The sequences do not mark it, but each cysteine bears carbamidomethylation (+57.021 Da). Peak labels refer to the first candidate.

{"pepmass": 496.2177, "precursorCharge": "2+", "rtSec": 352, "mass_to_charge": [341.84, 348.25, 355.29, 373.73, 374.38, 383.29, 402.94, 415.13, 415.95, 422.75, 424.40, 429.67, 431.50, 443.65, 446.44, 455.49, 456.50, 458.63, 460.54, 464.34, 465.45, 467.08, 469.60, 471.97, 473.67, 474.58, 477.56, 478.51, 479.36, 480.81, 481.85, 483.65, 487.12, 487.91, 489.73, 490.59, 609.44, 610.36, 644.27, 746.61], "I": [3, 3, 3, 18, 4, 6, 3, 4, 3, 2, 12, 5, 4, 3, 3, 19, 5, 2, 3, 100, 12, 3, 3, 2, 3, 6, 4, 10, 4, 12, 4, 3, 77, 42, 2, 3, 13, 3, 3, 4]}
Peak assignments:
- 348.25: y2 +YR(+10.01)
- 609.44: y4 +NM(+15.99)
- 373.73: y5++ +H
- 424.40: y6++ +T
- 383.29: b4
- 644.27: b6 +NM(+15.99)
- 487.12: prec-H2O++
- 610.36: y4 isotope
Likeliest peptide: SGTHNM(+15.99)YR(+10.01)
ID confidence: 95%
Elemental formula: C33[13C]6H60N10[15N]4O14S
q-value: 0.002
Observed mass: 990.421 Da
Order not fixed by the main ion series: S1-G2, N5-M6, Y7-R8

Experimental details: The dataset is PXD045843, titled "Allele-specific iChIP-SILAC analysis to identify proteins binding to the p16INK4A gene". Sample species: Homo sapiens. The sample: strain: HCT116; material: cells; treatment: anti-FLAG immunoprecipitation (iChIP of p16INK4A locus). Proteins were proteolysed with trypsin. Which instrument and fragmentation? LTQ Orbitrap Velos and CID. Fragment masses are of low resolution, good to about 0.5 m/z.